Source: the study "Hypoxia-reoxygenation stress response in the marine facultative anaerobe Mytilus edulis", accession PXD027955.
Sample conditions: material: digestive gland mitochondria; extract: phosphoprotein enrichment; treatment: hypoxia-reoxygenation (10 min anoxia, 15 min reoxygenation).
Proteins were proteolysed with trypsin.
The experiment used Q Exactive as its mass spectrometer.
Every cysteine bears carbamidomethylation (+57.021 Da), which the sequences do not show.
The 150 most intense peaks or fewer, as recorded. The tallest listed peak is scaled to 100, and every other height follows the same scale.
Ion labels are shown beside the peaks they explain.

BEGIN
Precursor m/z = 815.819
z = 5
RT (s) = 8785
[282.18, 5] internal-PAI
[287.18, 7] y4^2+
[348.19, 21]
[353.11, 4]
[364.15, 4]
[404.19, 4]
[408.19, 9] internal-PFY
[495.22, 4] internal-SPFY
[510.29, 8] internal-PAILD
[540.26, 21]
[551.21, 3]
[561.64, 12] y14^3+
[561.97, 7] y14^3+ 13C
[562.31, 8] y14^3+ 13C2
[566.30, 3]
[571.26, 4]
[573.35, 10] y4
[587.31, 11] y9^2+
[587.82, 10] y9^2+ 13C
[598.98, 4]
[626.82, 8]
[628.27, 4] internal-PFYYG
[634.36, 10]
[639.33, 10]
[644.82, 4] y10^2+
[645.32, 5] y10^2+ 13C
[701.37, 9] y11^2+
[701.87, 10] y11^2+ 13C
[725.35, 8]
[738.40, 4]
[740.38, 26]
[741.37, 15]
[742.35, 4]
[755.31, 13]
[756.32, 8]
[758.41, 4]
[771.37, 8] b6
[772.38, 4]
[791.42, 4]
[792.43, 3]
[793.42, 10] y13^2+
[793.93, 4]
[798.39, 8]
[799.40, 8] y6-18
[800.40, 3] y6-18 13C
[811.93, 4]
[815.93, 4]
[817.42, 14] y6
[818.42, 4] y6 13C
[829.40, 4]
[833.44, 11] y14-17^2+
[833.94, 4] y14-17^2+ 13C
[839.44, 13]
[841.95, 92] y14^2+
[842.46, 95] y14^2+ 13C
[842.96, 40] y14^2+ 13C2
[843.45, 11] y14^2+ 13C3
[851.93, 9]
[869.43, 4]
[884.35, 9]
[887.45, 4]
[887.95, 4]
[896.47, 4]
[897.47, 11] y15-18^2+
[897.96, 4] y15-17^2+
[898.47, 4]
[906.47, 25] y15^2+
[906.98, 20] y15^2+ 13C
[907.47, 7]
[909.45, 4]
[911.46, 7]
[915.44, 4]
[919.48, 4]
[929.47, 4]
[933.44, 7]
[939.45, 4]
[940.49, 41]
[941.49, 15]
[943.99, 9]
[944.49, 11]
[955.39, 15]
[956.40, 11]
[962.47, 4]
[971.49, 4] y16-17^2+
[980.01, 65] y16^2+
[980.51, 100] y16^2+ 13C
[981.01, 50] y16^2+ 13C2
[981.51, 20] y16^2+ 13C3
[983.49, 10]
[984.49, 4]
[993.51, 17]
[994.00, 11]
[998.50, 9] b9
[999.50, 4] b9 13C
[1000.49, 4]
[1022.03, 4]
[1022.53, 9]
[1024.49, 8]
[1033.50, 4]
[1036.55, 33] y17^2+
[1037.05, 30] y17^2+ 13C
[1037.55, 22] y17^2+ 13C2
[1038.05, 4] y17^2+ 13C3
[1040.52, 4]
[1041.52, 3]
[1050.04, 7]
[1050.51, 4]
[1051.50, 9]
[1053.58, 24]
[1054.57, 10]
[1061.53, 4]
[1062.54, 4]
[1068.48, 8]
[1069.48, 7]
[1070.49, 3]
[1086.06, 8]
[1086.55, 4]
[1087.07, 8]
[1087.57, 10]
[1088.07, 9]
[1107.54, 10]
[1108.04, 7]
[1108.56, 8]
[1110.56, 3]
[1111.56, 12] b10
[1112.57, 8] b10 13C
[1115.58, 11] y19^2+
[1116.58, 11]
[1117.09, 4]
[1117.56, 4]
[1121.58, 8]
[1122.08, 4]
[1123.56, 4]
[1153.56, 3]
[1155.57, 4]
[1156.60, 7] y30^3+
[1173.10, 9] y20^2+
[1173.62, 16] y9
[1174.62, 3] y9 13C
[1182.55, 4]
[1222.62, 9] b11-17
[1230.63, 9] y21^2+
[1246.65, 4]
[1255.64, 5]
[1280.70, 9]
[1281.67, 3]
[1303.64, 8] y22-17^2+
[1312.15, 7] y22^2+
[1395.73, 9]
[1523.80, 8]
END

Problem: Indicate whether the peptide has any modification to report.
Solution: Yes. To be listed: deamidation on N16.

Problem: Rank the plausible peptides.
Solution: ISPFYYGLGIQNVYDN(deam)GTIFEPAILDIKDEDLRER 0.85